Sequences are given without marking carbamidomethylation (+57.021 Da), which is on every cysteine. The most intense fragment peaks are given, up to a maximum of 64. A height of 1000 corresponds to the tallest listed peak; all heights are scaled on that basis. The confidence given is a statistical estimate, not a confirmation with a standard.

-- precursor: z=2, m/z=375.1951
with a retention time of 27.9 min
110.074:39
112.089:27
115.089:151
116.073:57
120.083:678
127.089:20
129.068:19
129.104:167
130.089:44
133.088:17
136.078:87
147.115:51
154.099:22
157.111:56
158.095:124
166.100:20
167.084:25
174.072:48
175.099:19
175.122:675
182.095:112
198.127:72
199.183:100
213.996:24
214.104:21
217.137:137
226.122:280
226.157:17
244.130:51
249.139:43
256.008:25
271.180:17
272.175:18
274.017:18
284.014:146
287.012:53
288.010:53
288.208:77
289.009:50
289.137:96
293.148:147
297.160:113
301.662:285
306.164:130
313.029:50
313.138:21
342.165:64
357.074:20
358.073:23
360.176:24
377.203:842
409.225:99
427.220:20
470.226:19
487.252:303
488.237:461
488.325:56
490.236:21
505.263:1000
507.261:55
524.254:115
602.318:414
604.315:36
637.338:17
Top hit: FPQAMR [almost certain]
Molecular formula: C33H52N10O8S
Mass error: +8.8 ppm
Taxon: Homo sapiens
Precursor neutral mass: 748.376 Da
Labelled peaks: 175.122 y1 | 306.164 y2 | 377.203 y3 | 505.263 y4 | 602.318 y5 | 301.662 y5++ | 157.111 y1-H2O | 158.095 y1-NH3 | 289.137 y2-NH3 | 360.176 y3-NH3 | 487.252 y4-H2O | 488.237 y4-NH3 | 293.148 y5-NH3++ | 217.137 a2 | 198.127 internal PQ-CO | 226.122 internal PQ | 297.160 internal PQA | 112.089 R-NH3 immonium | 120.083 F immonium

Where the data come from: The origin of the sample is Homo sapiens. Proteins were subjected to digestion with trypsin. Fragmented by HCD.